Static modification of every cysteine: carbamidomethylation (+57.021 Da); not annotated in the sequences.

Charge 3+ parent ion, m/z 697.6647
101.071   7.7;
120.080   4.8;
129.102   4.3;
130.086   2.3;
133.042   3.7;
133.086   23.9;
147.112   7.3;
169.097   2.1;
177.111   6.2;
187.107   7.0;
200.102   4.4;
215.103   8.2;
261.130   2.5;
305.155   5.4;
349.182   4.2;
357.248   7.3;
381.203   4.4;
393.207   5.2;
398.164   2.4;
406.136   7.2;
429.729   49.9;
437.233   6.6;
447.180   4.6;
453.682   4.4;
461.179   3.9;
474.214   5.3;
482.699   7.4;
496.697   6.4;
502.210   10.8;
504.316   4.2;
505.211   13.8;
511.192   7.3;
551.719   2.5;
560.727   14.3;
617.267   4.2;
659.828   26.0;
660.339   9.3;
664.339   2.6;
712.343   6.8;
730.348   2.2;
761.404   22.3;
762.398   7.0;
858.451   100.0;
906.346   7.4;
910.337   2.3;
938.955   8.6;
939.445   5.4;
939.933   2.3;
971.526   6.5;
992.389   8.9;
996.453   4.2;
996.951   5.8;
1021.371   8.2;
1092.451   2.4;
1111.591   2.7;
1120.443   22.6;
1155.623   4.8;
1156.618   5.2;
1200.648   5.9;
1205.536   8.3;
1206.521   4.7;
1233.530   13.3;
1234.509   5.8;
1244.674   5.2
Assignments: [(858.45, "y7"), (429.73, "y7²⁺"), (1120.44, "b9"), (761.40, "y6"), (560.73, "b9²⁺"), (1233.53, "b10"), (502.21, "int. PPCF"), (992.39, "b8"), (1205.54, "a10"), (215.10, "b2"), (101.07, "immonium Q"), (357.25, "y3"), (147.11, "y1"), (187.11, "a2"), (712.34, "int. PPCFPI"), (971.53, "y8"), (496.70, "b8²⁺"), (996.95, "y16²⁺ 13C"), (120.08, "immonium F"), (200.10, "int. AQ"), (381.20, "y6²⁺"), (129.10, "y1-H2O"), (504.32, "y4"), (996.45, "y16²⁺"), (617.27, "b10²⁺"), (461.18, "b7²⁺"), (133.04, "immonium C(cam)"), (551.72, "b9-H2O²⁺"), (1092.45, "a9"), (130.09, "y1-NH3")]
Peptide: VDCERTCAQLPPCFPIK (99%)
Mods: only the fixed ones | Chemical formula: C89H143N25O27S3 | Precursor mass error: -1.2 ppm | Taxon: Homo sapiens

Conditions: Sampled organism(s): Homo sapiens. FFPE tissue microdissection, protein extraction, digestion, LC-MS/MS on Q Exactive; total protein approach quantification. Sample details: material: colorectal tissue, microdissected cells (FFPE); clinical group: normal mucosa. Fragmented by HCD.